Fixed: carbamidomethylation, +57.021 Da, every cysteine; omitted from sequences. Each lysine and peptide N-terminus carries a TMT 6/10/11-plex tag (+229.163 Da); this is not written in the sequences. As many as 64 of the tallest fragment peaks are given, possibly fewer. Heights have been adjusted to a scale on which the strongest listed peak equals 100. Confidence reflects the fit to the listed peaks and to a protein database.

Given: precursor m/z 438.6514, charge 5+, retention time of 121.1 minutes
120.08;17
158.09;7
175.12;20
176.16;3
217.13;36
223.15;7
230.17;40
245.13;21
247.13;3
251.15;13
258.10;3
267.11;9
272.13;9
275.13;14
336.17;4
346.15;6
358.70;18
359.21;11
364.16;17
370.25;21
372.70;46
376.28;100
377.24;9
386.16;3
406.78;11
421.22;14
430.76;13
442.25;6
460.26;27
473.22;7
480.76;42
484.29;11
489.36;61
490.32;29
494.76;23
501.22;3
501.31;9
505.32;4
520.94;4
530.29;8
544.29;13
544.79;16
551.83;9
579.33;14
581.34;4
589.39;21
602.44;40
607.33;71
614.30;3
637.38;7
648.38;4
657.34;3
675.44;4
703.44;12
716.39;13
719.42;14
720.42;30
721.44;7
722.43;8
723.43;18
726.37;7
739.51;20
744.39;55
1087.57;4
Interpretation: ETFHPFVPEHHLIK (99%)
Modifications: only the fixed ones
Calculated monoisotopic mass: 2188.2199 Da
Bond coverage: 12 of 13
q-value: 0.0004
Protein match: Glycoprotein-N-acetylgalactosamine 3-beta-galactosyltransferase 1 (C1GALT1, Q9NS00)
Protein's organism: Homo sapiens
Observed mass: 2188.221 Da
Annotated peaks: 120.08 immonium F | 217.13 int(PF-CO) | 223.15 int(HL-CO) | 230.17 whole tag | 245.13 int(PF) | 247.13 int(HH-CO) | 251.15 int(HL) | 267.11 int(EH) | 275.13 int(HH) | 346.15 int(PEH-H2O) | 359.21 b1 | 364.16 int(PEH) | 370.25 y4++ | 372.70 b4++ | 376.28 y1 | 421.22 b5++ | 442.25 b2-H2O | 460.26 b2 | 489.36 y2 | 494.76 b6++ | 501.22 int(PEHH) | 544.29 b7++ | 544.79 b7++ 13C | 551.83 y7++ | 579.33 a3 | 602.44 y3 | 607.33 b3 | 614.30 int(PEHHL) | 657.34 b9++ | 716.39 a4 | 723.43 y10++ | 726.37 b4-H2O | 739.51 y4 | 744.39 b4 | 1087.57 b7

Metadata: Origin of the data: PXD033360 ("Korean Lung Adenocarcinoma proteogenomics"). Species: Homo sapiens. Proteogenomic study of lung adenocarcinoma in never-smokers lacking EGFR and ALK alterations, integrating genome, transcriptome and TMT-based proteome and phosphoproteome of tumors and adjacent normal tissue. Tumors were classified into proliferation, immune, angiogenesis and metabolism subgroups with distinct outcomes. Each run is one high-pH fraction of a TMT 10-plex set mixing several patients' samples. Conditions of this sample: material: lung tissue; clinical group: never-smoker lung adenocarcinoma without EGFR or ALK alteration; extract: tryptic peptides, high-pH reversed-phase fraction, global proteome; fraction: 22. Proteolysis was carried out with trypsin. The mass spectrometer used was Q Exactive, with HCD as the fragmentation method.